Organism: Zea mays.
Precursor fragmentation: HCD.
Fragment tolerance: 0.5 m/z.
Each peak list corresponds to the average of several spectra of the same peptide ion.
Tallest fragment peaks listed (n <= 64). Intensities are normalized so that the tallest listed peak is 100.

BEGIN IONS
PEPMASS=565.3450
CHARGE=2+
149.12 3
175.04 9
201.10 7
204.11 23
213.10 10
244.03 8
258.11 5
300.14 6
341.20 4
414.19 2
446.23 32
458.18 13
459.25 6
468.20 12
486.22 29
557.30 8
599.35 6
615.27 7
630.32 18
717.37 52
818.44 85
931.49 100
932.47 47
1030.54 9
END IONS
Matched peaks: 204.11 y2, 446.23 y4, 630.32 y6, 717.37 y7, 818.44 y8, 931.49 y9, 1030.54 y10, 557.30 precursor-NH3(2+), 932.47 y9 13C
Candidate: VVITSALIEGK [99%]
Monoisotopic mass: 1128.6754 Da | Intensity explained: 74% | Residues the ladder does not order: A6-L7, I8-E9, G10-K11